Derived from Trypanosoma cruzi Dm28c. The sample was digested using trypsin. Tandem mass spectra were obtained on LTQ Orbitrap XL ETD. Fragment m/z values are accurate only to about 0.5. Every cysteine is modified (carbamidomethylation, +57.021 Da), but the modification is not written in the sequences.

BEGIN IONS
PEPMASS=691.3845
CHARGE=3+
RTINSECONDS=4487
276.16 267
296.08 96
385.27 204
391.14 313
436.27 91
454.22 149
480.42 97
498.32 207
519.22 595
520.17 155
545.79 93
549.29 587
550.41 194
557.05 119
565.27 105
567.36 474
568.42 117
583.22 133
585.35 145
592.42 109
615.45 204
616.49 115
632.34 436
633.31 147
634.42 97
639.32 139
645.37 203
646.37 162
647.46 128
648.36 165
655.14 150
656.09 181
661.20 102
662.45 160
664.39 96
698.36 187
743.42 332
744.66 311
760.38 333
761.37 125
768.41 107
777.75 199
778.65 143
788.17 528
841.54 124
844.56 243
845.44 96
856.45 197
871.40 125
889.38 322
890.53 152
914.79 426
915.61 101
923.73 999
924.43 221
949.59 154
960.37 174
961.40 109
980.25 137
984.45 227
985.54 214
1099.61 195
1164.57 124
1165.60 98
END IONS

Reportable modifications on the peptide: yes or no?
Nope.

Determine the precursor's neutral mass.
A neutral mass of 2071.132 Da follows from (m/z − 1.00728) × 3.

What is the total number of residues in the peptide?
A total of 19 residues.

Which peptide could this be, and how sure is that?
1. IISAISIPLGFAEQLQDTR 99%

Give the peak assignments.
y2 276.16, y3 391.14, y4 519.22, y5 632.34, y6 760.38, y7 889.38, y8 960.37, y10 1164.57, y11++ 639.32, y14++ 788.17, y15++ 844.56, y17++ 923.73, y18++ 980.25, b4 385.27, b5 498.32, b6 585.35, b7 698.36, b11++ 557.05, b12++ 592.42, b16++ 841.54, b18++ 949.59, b6-H2O 567.36, b15-H2O++ 768.41, y4 M+1 520.17, b6-H2O M+1 568.42, y5 M+1 633.31, y6 M+1 761.37, y7 M+1 890.53, y8 M+1 961.40, y10 M+1 1165.60

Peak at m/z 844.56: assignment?
Peak m/z 844.56 -> y15++: the last 15 residues (ISIPLGFAEQLQDTR), charge 2+.

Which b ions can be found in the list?
b4, b5, b6, b7, b11, b12, b16 and b18.